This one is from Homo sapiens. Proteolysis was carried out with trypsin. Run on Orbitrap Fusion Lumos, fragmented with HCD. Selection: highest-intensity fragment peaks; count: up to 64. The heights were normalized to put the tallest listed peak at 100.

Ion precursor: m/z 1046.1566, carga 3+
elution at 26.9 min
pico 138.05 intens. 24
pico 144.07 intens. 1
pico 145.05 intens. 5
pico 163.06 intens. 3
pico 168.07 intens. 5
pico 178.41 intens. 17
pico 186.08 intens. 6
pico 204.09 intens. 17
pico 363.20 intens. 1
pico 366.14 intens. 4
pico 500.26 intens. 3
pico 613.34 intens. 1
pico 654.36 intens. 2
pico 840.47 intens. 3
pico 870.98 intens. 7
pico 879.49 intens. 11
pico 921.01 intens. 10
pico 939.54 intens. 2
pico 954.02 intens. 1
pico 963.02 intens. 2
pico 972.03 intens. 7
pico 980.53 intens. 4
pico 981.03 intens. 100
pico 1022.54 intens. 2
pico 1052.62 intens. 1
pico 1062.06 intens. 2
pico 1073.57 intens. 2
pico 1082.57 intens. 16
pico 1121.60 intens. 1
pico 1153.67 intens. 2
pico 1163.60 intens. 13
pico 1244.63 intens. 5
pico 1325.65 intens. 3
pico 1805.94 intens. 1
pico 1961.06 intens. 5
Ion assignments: [(363.20, "y3 +STR"), (500.26, "y4 +H"), (613.34, "y5 +I"), (840.47, "y7 +NL"), (939.54, "y8 +V"), (1052.62, "y9 +I"), (1153.67, "y10 +T"), (138.05, "ox HexNAc fragment"), (144.07, "ox HexNAc fragment"), (168.07, "ox HexNAc-2H2O"), (186.08, "ox HexNAc-H2O"), (204.09, "ox HexNAc"), (366.14, "ox HexHexNAc"), (654.36, "Y1^3"), (879.49, "Y0^2"), (981.03, "Y1^2"), (1082.57, "Y2^2"), (1163.60, "Y3^2"), (1244.63, "Y4^2"), (1325.65, "Y5^2"), (1961.06, "Y1")]
Peptide candidates:
* (tmtpro)-GN(HexNAc2Hex6)ETIVNLIHSTR, probability 0.90
Modified residues: a TMTpro tag on the N-terminus and an N-glycan of composition HexNAc2Hex6 on N2
Monoisotopic mass: 3135.4513 Da
Mass error: -1.1 ppm
Explained intensity: 78%
Source protein: Carboxypeptidase E (CPE, P16870)
Precursor neutral mass: 3135.448 Da
Order not fixed by the main ion series: G1-E3, N7-L8, S11-R13